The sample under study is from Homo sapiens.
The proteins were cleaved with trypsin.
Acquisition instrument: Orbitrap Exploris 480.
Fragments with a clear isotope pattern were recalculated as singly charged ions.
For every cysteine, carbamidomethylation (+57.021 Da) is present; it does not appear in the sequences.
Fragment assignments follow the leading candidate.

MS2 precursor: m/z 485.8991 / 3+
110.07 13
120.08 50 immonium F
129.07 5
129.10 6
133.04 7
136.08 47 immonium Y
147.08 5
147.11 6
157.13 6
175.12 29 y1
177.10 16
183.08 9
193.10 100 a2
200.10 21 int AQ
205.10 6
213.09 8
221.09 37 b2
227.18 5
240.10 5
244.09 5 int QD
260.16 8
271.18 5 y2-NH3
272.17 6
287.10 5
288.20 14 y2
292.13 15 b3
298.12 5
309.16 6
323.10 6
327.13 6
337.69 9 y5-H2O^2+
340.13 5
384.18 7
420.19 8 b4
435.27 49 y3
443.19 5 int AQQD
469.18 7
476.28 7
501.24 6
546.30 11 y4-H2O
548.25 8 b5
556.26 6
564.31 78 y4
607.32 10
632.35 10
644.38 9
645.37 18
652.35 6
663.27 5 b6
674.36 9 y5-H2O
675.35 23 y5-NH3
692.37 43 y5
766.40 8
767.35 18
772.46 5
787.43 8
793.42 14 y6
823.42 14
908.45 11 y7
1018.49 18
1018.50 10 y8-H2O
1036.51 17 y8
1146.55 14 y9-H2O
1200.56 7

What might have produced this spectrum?
GYAQQDTQEFLR
ID confidence: confident
Other contenders: none in contention

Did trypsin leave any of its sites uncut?
None.

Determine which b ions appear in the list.
b2, b3, b4, b5 and b6.